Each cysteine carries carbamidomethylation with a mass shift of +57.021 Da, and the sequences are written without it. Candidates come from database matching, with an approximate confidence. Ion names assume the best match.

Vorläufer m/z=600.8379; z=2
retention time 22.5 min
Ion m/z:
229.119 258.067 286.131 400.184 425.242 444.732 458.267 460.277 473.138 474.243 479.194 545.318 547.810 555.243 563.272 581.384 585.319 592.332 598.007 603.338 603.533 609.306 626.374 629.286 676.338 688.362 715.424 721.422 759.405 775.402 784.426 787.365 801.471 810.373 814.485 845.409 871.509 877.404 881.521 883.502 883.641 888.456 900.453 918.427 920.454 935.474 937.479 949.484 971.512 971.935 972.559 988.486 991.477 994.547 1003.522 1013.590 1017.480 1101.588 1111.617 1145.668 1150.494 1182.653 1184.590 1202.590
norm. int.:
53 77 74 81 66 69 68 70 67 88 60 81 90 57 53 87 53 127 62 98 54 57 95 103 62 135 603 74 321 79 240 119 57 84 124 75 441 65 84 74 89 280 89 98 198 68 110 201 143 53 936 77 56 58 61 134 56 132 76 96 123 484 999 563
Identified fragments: b2 = 229.119, y5 = 474.243, b11-NH3++ = 547.810, precursor-NH3++ = 592.332, y7 = 715.424, y8 = 814.485, y9 = 871.509, b9 = 881.521, y10 = 972.559, b10-H2O = 994.547, y11 = 1101.588, b11 = 1111.617
Top hit: VETGVIKPGMVA - very high
Modifications: none | Molecular formula: C53H93N13O16S | Monoisotopic mass: 1199.6584 Da | Error: +2.4 ppm | Share of listed intensity explained: 29% | Cleavages seen: 8 of 11 | Neutral mass: 1199.661 Da | Specificity: one end was not made by the enzyme | Order taken from the database: I6-K7, P8-G9, M10-V11

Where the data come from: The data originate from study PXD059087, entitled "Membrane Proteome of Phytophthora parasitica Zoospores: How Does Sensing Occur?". This one is from Phytophthora nicotianae. Conditions of this sample: material: zoospore flagella membrane fraction; time: zoospore stage; medium: V8 liquid medium, then 2% water agar for 7 days, zoospores released in water; extract: membrane-enriched (Mem-PER), SDS-PAGE gel band in-gel tryptic digest. Protease: trypsin. Which instrument? timsTOF Pro.